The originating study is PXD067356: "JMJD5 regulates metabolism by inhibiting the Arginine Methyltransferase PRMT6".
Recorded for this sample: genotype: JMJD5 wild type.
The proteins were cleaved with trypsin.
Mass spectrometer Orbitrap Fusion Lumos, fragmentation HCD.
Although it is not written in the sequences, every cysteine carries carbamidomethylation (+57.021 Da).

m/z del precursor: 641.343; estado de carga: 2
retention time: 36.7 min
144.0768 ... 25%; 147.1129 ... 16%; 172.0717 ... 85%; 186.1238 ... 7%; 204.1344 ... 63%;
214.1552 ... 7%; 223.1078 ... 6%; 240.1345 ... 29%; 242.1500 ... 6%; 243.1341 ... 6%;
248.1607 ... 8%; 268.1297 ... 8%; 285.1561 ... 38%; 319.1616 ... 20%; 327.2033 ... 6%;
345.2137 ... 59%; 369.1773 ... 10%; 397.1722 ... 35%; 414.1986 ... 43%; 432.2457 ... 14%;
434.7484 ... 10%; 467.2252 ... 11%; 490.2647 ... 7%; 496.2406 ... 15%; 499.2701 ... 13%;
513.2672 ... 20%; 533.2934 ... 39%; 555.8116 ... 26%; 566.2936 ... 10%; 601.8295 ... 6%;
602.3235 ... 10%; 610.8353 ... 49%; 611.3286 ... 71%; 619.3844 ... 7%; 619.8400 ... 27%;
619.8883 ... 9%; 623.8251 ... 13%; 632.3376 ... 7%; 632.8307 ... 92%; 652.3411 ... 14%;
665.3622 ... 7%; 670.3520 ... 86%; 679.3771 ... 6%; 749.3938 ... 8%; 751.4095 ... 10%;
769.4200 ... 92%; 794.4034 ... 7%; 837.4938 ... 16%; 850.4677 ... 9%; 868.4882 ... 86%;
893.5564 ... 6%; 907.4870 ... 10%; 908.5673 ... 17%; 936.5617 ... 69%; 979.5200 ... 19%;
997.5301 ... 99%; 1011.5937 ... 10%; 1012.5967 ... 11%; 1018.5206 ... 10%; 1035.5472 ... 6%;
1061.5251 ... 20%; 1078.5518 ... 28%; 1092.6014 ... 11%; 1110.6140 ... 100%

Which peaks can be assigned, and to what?
a(1) 144.0768
y(1) 147.1129
b(1) 172.0717
y(2)-H2O 186.1238
y(2) 204.1344
int LE 243.1341
b(2)-NH3 268.1297
b(2) 285.1561
y(3) 319.1616
b(3)-NH3 397.1722
b(3) 414.1986
y(4) 432.2457
y(8)++ 434.7484
int HTLD 467.2252
y(9)-H2O++ 490.2647
b(4)-NH3 496.2406
y(9)++ 499.2701
b(4) 513.2672
y(5) 533.2934
y(10)++ 555.8116
precursor-H2O++ 632.3376
precursor-NH3++ 632.8307
y(6)-H2O 652.3411
y(6) 670.3520
b(6) 749.3938
y(7)-H2O 751.4095
y(7) 769.4200
y(8) 868.4882
y(9)-H2O 979.5200
y(9) 997.5301
b(9)-NH3 1061.5251
b(9) 1078.5518
y(10)-H2O 1092.6014
y(10) 1110.6140

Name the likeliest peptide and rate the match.
- [Carbamyl]-QLEVVHTLDGK [0.85]

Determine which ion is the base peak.
The ion at m/z 1110.6140 is y(10), corresponding to the last 10 residues (LEVVHTLDGK), charge 1+.

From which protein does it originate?
E3 UFM1-protein ligase 1 (UFL1, O94874, Homo sapiens), residues 44 to 54; number of other genes with the same peptide: 1.

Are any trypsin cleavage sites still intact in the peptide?
Count: 0.